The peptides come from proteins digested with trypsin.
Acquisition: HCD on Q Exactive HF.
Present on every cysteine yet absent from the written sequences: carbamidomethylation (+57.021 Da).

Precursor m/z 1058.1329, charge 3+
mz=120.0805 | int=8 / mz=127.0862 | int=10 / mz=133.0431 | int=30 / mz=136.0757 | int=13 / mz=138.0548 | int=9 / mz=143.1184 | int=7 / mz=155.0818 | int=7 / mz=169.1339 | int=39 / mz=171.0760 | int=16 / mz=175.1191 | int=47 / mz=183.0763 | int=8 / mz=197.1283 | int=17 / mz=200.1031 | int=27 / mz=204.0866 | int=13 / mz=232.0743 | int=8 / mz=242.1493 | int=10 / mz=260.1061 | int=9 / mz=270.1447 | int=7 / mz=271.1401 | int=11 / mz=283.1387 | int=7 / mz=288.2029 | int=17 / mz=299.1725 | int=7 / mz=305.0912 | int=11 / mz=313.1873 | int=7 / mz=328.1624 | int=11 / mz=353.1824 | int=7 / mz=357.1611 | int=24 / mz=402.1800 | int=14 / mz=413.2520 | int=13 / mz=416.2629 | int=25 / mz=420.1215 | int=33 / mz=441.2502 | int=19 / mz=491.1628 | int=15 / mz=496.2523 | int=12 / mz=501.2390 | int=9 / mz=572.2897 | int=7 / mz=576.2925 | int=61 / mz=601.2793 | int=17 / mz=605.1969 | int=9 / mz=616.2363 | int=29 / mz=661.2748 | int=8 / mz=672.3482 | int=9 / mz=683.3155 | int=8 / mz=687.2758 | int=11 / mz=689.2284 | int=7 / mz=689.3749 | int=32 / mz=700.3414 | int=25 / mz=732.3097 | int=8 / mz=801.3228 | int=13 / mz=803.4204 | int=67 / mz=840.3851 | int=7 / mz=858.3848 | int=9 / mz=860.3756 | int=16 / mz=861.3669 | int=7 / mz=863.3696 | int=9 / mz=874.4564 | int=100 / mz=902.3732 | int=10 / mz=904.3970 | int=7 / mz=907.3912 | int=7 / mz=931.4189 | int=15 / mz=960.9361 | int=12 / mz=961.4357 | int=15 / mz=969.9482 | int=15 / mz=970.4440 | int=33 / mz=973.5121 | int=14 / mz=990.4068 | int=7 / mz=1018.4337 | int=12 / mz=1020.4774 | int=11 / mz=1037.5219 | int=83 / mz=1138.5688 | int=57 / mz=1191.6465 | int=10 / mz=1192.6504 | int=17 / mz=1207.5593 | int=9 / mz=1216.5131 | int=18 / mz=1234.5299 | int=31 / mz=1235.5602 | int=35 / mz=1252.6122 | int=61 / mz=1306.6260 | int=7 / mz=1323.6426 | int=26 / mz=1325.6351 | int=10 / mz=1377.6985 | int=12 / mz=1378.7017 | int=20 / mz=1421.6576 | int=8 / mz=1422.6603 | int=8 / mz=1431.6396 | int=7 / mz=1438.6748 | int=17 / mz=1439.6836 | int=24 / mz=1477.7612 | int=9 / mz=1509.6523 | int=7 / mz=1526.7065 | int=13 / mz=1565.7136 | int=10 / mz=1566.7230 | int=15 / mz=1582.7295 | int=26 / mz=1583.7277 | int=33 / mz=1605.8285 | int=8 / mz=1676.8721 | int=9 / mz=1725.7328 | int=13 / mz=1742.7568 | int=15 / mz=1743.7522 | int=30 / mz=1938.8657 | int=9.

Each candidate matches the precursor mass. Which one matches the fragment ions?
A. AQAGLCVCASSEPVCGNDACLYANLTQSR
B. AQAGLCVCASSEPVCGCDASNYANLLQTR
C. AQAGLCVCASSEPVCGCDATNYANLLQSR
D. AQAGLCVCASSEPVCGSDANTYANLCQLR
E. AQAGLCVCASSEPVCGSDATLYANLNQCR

Choose D, AQAGLCVCASSEPVCGSDANTYANLCQLR.

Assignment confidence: 99%
What each peak is: 133.0431 imm C(cam); 136.0757 imm Y; 169.1339 internal PV-CO; 175.1191 y1; 183.0763 b2-NH3; 197.1283 internal PV; 200.1031 b2; 232.0743 internal CA; 242.1493 internal QL; 260.1061 internal CV; 271.1401 b3; 288.2029 y2; 299.1725 internal ANL; 305.0912 internal CGS; 328.1624 b4; 357.1611 internal PVC; 402.1800 internal LCQ; 413.2520 a5; 416.2629 y3; 420.1215 internal CGSD; 441.2502 b5; 576.2925 y4; 601.2793 b6; 616.2363 internal PVCGSD; 672.3482 y5-NH3; 683.3155 b7-NH3; 689.3749 y5; 700.3414 b7; 803.4204 y6; 860.3756 b8; 863.3696 y15-NH3++; 874.4564 y7; 931.4189 b9; 960.9361 y17-H2O++; 961.4357 y17-NH3++; 969.9482 y17++; 970.4440 y17++ iso1; 1037.5219 y8; 1138.5688 y9; 1216.5131 b12-H2O; 1234.5299 b12; 1252.6122 y10; 1306.6260 y11-NH3; 1323.6426 y11; 1421.6576 y12-NH3; 1422.6603 y12-NH3 iso1; 1438.6748 y12; 1439.6836 y12 iso1; 1565.7136 y14-NH3; 1566.7230 y14-NH3 iso1; 1582.7295 y14; 1583.7277 y14 iso1; 1725.7328 y15-NH3; 1742.7568 y15; 1743.7522 y15 iso1; 1938.8657 y17